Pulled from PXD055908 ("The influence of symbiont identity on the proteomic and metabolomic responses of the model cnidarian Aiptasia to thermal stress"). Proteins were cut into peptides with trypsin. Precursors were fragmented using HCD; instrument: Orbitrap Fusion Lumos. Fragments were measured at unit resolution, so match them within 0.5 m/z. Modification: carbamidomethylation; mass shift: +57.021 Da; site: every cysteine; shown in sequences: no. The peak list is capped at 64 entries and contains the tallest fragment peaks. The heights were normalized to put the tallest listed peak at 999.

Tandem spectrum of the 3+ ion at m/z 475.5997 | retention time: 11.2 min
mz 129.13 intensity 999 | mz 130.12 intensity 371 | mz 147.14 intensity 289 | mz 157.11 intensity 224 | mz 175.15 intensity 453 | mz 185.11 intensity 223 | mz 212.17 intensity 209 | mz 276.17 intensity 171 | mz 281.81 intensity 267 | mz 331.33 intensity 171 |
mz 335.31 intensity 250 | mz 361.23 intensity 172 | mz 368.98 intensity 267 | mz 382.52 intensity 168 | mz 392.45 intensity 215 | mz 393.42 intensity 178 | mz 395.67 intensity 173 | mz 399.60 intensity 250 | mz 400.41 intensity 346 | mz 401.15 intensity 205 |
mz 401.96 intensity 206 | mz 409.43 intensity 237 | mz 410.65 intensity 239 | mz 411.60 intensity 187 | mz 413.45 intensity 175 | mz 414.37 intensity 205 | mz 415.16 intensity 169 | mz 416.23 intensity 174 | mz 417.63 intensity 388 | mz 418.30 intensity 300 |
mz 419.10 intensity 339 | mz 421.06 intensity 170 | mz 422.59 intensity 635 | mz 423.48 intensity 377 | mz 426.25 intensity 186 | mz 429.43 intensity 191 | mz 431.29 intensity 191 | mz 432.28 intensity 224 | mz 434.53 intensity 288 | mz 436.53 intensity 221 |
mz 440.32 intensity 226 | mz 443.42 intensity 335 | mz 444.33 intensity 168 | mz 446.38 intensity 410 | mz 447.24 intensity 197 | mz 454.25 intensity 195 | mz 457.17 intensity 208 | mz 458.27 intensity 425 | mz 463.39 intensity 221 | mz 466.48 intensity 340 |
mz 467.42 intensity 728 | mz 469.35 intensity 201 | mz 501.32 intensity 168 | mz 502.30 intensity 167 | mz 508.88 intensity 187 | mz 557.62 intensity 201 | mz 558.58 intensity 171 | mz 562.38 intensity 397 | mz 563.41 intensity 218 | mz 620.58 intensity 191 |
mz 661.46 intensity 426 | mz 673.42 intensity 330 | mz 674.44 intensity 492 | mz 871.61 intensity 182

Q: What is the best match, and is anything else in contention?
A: {"SSHNKPLVVQSTK": "confident, 99%"}

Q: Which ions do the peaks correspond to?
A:
y1-H2O	129.13
y1	147.14
b2	175.15
y5++	281.81
y6++	331.33
y3	335.31
y11+++	417.63
b4	426.25
b8++	432.28
y8++	436.53
y4	463.39
y10++	557.62
y5	562.38
y6	661.46
y8	871.61

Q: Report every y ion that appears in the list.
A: y1, y3, y4, y5, y6, y8, y10 and y11.